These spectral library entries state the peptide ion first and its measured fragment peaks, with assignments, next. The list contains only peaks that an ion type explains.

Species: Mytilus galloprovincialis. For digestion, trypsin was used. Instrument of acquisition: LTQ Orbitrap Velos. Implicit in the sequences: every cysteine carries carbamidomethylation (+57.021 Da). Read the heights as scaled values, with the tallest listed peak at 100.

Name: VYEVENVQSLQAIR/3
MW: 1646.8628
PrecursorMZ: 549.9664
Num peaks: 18
136.076 87 Y immonium
158.093 17 y1-NH3
175.120 72 y1
235.145 100 a2
263.140 52 b2
271.177 15 y2-NH3
288.204 12 y2
311.172 10 QSL-H2O internal
313.188 12 LQA internal
329.182 17 QSL internal
342.213 10 y3-NH3
343.163 15 VEN internal
359.241 19 y3
392.184 27 b3
487.302 20 y4
600.386 15 y5
687.417 47 y6
815.481 22 y7
How sure: 99%

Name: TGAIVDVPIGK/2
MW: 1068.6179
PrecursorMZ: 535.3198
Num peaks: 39
129.103 7 y1-H2O
130.087 2 y1-NH3
131.082 12 a2
147.113 6 y1
157.134 18 AI-CO internal
159.077 100 b2
169.134 4 VP-CO internal
183.150 53 PI-CO internal
185.129 8 AI internal
185.165 12 IV-CO internal
186.124 10 y2-H2O
187.108 14 y2-NH3
197.129 6 VP internal
204.135 70 y2
211.145 16 PI internal
212.104 6 b3-H2O
213.161 6 IV internal
215.103 12 VD internal
230.114 70 b3
242.151 3 GAI internal
268.167 11 PIG internal
312.157 8 DVP internal
314.172 4 VDV internal
315.203 10 a4
317.219 17 y3
325.185 1 b4-H2O
328.187 8 IVD internal
343.199 6 b4
396.262 5 y4-H2O
411.227 3 VDVP internal
414.273 74 y4
425.241 3 DVPI internal
442.265 1 b5
513.341 16 y5
628.368 18 y6
727.438 34 y7
840.523 8 y8
911.556 3 y9
968.582 1 y10
How sure: 99%

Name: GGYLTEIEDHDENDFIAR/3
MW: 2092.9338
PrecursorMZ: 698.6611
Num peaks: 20
110.073 9 H immonium
120.082 7 F immonium
136.077 100 Y immonium
158.093 9 y1-NH3
175.120 40 y1
229.132 11 y2-NH3
246.158 8 y2
278.114 5 b3
341.111 9 DEN-H2O internal
359.120 5 DEN internal
359.243 5 y3
368.121 5 DHD internal
377.150 5 NDF internal
474.152 6 DEND internal
497.165 6 EDHD internal
506.311 21 y4
735.383 5 y6
852.376 10 y14++
864.420 9 y7
979.452 5 y8
How sure: 99%

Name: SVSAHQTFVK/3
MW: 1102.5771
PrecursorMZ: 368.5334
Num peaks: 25
110.072 15 H immonium
120.081 12 F immonium
129.102 13 y1-H2O
130.086 10 y1-NH3
131.082 4 SA-CO internal
147.113 17 y1
159.077 2 SA internal
159.113 100 a2
181.108 4 AH-CO internal
187.108 16 b2
209.103 8 AH internal
246.181 5 y2
266.125 8 HQ internal
278.125 11 SAH-H2O internal
296.135 11 SAH internal
362.529 4 parent-H2O+++
380.211 36 y6++
415.730 6 y7++
424.194 4 SAHQ internal
450.240 3 y8-H2O++
459.245 87 y8++
494.297 3 y4
508.779 7 y9++
622.356 7 y5
759.414 5 y6
How sure: 99%

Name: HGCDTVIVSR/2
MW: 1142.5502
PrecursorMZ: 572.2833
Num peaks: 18
110.072 48 H immonium
157.109 5 y1-H2O
158.092 25 y1-NH3
167.092 35 a2
175.119 64 y1
195.087 90 b2
245.124 18 y2-NH3
262.153 9 y2
333.086 8 GCD internal
359.102 11 CDT-H2O internal
377.111 9 CDT internal
470.139 7 b4
474.299 5 y4
563.285 9 parent-H2O++
674.415 28 y6
789.445 19 y7
949.478 47 y8
1006.496 100 y9
How sure: 99%